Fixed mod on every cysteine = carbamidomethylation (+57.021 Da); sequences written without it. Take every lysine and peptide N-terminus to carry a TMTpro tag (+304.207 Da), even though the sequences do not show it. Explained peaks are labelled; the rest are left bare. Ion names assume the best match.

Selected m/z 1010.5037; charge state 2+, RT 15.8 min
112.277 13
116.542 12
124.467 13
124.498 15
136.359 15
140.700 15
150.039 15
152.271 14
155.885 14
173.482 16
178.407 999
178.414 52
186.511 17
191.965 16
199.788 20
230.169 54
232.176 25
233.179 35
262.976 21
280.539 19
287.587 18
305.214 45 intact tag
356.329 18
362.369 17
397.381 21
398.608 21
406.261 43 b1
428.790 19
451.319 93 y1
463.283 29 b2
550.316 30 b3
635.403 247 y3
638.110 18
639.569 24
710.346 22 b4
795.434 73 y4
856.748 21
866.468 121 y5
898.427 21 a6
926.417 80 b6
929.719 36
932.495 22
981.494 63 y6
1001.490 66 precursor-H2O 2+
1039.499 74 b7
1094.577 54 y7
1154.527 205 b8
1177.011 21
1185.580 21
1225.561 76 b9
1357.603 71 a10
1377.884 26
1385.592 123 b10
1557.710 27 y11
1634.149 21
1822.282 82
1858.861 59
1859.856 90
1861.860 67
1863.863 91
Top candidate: TGSCSELDACPSK
Match confidence: almost certain, 99%
Modifications: only the fixed ones
Molecular formula: C70[13C]14H140N18[15N]4O30S2
Monoisotopic mass: 2018.9898 Da
Intensity explained: 43%
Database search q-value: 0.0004
Source protein: Kinesin-like protein KIF13A (KIF13A, Q9H1H9)
Position in protein: 1696-1708
Protein's organism: Homo sapiens
Precursor neutral mass: 2018.993 Da
Residues whose order the peaks leave open: S5-E6, P11-S12

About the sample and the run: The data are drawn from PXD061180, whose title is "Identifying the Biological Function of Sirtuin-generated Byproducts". Sample organism: Homo sapiens. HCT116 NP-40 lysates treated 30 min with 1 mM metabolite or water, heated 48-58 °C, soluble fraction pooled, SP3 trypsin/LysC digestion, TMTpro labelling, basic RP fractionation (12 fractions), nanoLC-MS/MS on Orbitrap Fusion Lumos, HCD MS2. The sample: strain: HCT116; material: cell lysate; extract: soluble fraction after 48-58 °C heat gradient; multiplexed treatments: water control, O-acetyl-ADP-ribose, ADP-ribose, nicotinamide, NAD, AMP (1 mM each). Proteolysis was carried out with trypsin. The mass spectrometer used was Orbitrap Fusion Lumos, with HCD as the fragmentation method.